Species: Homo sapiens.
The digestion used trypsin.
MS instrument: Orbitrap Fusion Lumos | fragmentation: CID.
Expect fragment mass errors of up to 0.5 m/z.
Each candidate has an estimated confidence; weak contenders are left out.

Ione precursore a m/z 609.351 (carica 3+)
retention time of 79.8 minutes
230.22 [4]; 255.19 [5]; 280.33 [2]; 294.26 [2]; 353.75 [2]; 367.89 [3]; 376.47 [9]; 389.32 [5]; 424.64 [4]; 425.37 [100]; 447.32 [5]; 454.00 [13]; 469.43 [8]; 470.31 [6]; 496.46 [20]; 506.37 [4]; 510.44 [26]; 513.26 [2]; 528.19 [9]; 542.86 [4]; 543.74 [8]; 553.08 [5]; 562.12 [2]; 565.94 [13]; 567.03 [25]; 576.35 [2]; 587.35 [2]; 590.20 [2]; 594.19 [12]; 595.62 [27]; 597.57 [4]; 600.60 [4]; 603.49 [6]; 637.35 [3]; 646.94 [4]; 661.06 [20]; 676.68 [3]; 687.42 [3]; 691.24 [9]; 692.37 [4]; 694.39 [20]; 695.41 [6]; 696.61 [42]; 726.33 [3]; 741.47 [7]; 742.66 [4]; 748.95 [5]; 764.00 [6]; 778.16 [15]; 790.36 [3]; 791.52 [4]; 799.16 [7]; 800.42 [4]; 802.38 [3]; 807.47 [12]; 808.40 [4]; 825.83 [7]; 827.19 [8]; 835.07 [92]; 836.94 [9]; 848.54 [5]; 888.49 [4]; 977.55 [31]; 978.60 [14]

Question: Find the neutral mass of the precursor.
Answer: First m/z − 1.00728, then × 3: 1825.031 Da.

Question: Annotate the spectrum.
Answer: 255.19: y2-NH3 | 425.37: b3++ | 454.00: b4++ | 506.37: y4 | 510.44: b5++ | 567.03: b6++ | 587.35: b1 | 595.62: b7++ | 637.35: y5 | 661.06: b8++ | 694.39: y6 | 695.41: y6 13C | 696.61: b9++ | 778.16: b10++ | 807.47: y7 | 808.40: y7 13C | 977.55: y9 | 978.60: y9 13C

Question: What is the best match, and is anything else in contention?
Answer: (tmt)-K(tmt)FDGILGMAYPR
Confidence in the match: secure

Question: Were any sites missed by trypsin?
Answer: Missed cleavage count: 1; located after K1.

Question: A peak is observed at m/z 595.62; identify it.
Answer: Ion: b7++. m/z: 595.62. Corresponds to the first 7 residues (KFDGILG), charge 2+.